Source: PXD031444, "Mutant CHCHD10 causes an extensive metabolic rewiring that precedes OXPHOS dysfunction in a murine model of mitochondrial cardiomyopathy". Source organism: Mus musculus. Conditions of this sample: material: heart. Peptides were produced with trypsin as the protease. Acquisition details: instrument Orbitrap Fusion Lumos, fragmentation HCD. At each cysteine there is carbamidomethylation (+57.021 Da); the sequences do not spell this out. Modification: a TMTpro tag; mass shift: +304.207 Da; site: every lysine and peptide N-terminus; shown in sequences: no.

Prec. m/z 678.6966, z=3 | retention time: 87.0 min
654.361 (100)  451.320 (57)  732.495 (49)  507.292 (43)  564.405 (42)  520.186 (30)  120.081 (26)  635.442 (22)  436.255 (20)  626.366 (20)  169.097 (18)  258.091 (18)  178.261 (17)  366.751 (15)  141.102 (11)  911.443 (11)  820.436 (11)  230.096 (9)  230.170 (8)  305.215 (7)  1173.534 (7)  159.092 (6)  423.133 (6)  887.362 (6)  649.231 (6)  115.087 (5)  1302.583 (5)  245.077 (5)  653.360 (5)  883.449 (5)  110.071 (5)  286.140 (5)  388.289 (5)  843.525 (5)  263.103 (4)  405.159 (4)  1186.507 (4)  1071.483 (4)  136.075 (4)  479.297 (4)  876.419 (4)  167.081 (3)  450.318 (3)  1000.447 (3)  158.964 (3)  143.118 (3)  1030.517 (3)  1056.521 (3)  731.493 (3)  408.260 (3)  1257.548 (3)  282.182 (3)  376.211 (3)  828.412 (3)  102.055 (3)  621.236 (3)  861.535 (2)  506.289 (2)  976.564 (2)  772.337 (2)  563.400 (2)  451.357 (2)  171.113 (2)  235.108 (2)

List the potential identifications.
MAFPCFDEPALK, probability 0.99

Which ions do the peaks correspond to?
y1 = 451.320, y2 = 564.405, y3 = 635.442, y4 = 732.495, y4(2+) = 366.751, y5 = 861.535, y6 = 976.564, b1 = 436.255, b2 = 507.292, b3 = 654.361, b5 = 911.443, b7 = 1173.534, b8 = 1302.583, y5-H2O = 843.525, a1 = 408.260, a2 = 479.297, a3 = 626.366, a5 = 883.449, internal PA-CO = 141.102, internal PA = 169.097, internal PC-CO = 230.096, internal FD-CO = 235.108, internal DE = 245.077, internal PC = 258.091, internal FD = 263.103, internal PAL = 282.182, internal FPC = 405.159, internal CFD = 423.133, internal PCFD = 520.186, internal PCFDE = 649.231, imm(E) = 102.055, imm(F) = 120.081, intact tag = 305.215